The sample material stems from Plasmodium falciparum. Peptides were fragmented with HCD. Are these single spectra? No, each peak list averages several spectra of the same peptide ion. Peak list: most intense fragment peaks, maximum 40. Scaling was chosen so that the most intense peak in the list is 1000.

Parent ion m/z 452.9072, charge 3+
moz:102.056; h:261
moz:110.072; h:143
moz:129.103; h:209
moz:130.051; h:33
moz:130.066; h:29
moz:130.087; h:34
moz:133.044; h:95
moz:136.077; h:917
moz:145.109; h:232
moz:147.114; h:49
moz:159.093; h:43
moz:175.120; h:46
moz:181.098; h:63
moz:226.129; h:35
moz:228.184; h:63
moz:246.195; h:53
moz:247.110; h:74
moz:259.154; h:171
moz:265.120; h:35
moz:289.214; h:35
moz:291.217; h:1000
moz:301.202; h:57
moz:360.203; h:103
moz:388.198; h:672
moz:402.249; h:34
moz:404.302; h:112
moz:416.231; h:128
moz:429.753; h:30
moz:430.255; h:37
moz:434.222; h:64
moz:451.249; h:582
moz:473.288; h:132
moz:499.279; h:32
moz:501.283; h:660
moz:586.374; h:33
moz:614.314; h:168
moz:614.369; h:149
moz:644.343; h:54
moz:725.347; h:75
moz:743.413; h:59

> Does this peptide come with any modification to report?
Yes, as follows: an iTRAQ 4-plex tag on the N-terminus, carbamidomethylation on C7 and an iTRAQ 4-plex tag on K8.

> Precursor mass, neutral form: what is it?
(m/z − 1.00728) × 3 = 1355.700 Da.

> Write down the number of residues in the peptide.
It has 8 residues.

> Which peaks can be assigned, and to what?
immonium E (102.06), immonium C(cam) (133.04), immonium Y (136.08), tag ion (145.11), y2 2+ (226.13), b1 (259.15), y1 (291.22), a2 (360.20), b2 (388.20), y2-NH3 (434.22), y2 (451.25), a3 (473.29), b3 (501.28), a4 (586.37), y3 (614.31), b4 (614.37), y4-H2O (725.35), b5 (743.41)

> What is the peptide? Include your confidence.
(itraq4)-NELLEYC(cam)K(itraq4), probability 0.99

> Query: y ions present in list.
y1, y2 and y3.

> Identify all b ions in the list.
b1, b2, b3, b4 and b5.

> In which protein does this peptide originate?
Serine-repeat antigen protein 6 (SERA6, Q9TY96), residues 417 to 424.